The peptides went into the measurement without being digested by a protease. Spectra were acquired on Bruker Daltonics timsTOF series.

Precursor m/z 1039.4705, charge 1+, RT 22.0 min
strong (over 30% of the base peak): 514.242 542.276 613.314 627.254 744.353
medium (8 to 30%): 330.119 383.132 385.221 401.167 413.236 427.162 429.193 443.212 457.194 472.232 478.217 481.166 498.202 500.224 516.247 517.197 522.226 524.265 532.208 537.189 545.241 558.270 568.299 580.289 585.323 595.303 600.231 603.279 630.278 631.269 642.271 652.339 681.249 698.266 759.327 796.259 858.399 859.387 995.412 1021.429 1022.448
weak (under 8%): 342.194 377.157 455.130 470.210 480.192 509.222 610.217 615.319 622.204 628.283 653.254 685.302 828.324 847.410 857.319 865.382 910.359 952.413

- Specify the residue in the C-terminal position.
  Y = tyrosine.

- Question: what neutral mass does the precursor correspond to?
  The neutral mass is 1038.463 Da, from (m/z − 1.00728) × 1.

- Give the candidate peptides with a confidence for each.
  1) IVEAEAMNY: 0.99

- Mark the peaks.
  y3 +MNY (427.162), y4 +A (498.202), y6 +AE (698.266), b3 +IVE (342.194), b4 +A (413.236), b5 +E (542.276), b6 +A (613.314), b7 +M (744.353), b8 +N (858.399), y4-H2O (480.192), y4-NH3 (481.166), y5-NH3 (610.217), y6-NH3 (681.249), b5-H2O (524.265), b6-H2O (595.303), a6 (585.323), precursor-NH3 (1022.448), int(EAEA) (401.167), int(VEAE) (429.193)

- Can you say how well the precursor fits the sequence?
  The calculated m/z equals 1039.4765; accordingly, the error equals -5.7 ppm.

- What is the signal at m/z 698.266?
  Peak m/z 698.266 -> y6: the last 6 residues (AEAMNY), charge 1+.

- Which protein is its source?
  Nucleophosmin (NPM1, P06748), residues 59 to 67.